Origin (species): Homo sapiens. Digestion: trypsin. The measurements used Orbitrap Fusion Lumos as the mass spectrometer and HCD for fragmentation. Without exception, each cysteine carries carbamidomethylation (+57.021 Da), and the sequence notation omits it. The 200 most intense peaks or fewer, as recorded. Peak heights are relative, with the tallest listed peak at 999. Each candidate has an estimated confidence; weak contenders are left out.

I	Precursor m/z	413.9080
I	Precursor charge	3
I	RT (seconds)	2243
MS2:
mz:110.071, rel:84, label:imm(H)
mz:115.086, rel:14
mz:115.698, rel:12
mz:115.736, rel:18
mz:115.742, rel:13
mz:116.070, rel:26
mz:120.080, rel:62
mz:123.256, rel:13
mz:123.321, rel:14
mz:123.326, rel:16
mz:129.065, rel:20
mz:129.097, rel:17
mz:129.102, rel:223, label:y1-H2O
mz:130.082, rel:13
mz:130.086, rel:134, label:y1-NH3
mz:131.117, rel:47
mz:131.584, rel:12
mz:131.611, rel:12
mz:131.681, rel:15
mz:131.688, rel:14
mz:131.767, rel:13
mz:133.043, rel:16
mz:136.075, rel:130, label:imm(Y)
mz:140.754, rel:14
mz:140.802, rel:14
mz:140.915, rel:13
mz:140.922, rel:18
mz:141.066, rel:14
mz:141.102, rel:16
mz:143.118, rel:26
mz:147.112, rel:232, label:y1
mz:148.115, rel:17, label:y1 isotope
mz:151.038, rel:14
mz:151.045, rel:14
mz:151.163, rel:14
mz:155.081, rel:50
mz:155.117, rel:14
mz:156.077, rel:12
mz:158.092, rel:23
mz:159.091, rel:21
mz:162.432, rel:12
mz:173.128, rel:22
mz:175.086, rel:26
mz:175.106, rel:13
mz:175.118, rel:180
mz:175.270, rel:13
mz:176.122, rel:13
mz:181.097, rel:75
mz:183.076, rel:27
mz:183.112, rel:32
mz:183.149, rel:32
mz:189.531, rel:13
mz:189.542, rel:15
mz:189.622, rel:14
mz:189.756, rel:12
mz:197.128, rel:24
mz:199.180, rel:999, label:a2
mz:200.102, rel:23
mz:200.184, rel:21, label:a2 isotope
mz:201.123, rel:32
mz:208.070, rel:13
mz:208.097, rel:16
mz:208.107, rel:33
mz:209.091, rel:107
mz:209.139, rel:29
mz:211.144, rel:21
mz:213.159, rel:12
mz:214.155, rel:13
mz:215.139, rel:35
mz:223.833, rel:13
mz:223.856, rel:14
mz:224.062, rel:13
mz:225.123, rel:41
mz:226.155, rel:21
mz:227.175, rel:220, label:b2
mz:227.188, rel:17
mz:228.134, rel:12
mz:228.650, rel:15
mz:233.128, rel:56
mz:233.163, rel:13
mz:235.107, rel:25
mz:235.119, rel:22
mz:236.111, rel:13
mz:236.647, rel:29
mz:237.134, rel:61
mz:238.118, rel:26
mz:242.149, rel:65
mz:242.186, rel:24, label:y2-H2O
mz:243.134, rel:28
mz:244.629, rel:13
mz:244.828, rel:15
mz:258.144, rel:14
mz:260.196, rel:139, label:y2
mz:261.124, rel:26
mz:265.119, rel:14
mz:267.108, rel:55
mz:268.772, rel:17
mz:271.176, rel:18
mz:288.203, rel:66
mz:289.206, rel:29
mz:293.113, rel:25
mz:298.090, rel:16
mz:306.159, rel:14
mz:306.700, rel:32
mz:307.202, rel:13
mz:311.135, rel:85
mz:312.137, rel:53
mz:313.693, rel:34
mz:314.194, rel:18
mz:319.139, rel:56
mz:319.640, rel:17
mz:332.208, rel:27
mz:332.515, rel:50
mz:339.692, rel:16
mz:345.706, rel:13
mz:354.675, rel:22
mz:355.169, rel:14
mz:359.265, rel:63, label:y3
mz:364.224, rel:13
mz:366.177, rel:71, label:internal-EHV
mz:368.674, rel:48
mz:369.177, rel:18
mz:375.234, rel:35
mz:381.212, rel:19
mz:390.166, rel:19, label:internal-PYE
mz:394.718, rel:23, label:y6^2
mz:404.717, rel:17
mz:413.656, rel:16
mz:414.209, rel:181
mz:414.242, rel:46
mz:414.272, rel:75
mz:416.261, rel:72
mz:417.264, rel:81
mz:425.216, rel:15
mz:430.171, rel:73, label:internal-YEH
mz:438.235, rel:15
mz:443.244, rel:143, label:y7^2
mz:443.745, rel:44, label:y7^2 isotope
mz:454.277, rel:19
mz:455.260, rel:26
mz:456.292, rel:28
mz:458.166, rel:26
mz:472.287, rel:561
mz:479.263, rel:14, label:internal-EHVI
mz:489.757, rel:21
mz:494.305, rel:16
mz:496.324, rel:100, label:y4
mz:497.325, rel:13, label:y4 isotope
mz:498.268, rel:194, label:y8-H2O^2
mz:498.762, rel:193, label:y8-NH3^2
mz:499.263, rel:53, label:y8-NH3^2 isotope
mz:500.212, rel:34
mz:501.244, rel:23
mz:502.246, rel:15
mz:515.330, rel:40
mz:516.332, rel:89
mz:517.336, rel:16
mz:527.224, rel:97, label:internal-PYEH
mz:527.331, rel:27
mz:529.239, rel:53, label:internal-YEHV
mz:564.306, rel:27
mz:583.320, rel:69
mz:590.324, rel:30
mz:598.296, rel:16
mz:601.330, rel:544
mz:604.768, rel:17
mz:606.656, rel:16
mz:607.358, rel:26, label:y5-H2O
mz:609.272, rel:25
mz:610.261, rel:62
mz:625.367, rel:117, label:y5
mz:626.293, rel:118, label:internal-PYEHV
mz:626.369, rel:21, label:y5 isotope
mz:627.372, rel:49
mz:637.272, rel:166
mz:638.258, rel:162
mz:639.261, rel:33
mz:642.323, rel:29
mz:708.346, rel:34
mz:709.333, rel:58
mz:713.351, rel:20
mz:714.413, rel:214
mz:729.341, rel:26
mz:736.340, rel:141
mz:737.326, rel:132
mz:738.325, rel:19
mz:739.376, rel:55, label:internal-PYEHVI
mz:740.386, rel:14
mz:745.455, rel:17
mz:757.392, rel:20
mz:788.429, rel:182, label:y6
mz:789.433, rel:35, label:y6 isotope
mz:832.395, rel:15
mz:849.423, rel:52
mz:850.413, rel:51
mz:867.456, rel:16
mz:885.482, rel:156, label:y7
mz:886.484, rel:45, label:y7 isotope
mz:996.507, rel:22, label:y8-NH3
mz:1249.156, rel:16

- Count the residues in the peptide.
  10 amino acid residues.

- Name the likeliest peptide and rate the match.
  1. LIQPYEHVIK, confident

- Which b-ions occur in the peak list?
  b2.

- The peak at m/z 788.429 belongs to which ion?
  m/z 788.429 is y6: the last 6 residues (YEHVIK), charge 1+.